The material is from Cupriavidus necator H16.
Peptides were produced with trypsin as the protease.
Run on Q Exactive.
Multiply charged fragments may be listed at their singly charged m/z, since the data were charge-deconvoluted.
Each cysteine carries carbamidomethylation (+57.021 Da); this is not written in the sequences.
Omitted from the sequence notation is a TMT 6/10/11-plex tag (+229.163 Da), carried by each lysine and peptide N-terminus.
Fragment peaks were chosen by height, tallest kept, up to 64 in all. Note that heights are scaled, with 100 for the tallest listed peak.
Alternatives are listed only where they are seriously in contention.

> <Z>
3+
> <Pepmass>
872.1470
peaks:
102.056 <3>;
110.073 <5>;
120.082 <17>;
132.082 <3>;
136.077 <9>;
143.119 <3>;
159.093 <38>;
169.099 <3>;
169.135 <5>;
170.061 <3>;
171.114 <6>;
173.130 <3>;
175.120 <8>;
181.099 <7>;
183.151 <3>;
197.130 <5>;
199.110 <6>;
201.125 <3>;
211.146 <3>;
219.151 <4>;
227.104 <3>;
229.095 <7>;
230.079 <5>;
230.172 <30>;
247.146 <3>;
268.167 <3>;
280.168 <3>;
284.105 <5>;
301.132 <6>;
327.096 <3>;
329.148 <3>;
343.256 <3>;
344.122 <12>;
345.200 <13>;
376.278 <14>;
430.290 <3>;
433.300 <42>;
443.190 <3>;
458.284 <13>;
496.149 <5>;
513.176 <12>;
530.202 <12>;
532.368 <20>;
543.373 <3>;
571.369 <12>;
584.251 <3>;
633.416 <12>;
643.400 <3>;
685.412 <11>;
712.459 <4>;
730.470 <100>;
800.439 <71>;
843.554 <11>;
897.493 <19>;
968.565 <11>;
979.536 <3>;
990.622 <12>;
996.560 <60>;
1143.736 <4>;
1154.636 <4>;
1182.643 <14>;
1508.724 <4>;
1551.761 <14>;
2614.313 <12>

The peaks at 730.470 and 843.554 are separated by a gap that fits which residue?
The residue matching the gap of 113.084 is leucine or isoleucine (L/I), residue mass 113.084.

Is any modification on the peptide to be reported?
No modification to report.

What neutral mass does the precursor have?
Taking the proton mass 1.00728 off the m/z and then multiplying by 3 gives 2613.419 Da.

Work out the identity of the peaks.
- 376.278: y1 +K
- 433.300: y2 +G
- 532.368: y3 +V
- 633.416: y4 +T
- 730.470: y5 +P
- 843.554: y6 +L
- 990.622: y7 +F
- 345.200: b1 +D
- 458.284: b2 +L
- 571.369: b3 +I
- 685.412: b4 +N
- 800.439: b5 +D
- 897.493: b6 +P
- 996.560: b7 +V
- 1182.643: b8 +W
- 712.459: y5-H2O
- 979.536: b7-NH3
- 1508.724: b11-NH3
- 430.290: a2
- 543.373: a3
- 968.565: a7
- 169.135: int. PV-CO
- 171.114: int. PT-CO
- 173.130: int. TV-CO
- 181.099: int. PT-H2O
- 183.151: int. LP-CO
- 197.130: int. PV
- 199.110: int. PT
- 201.125: int. TV
- 211.146: int. LP
- 219.151: int. VF-CO
- 229.095: int. NN
- 230.079: int. ND
- 247.146: int. VF
- 301.132: int. WN
- 329.148: int. NDV
- 344.122: int. NND
- 443.190: int. NNDV
- 530.202: int. WNND
- 120.082: immonium F
- 159.093: immonium W
- 230.172: whole tag

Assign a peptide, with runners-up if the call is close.
DLINDPVWNNDVFLPTVGK [0.99]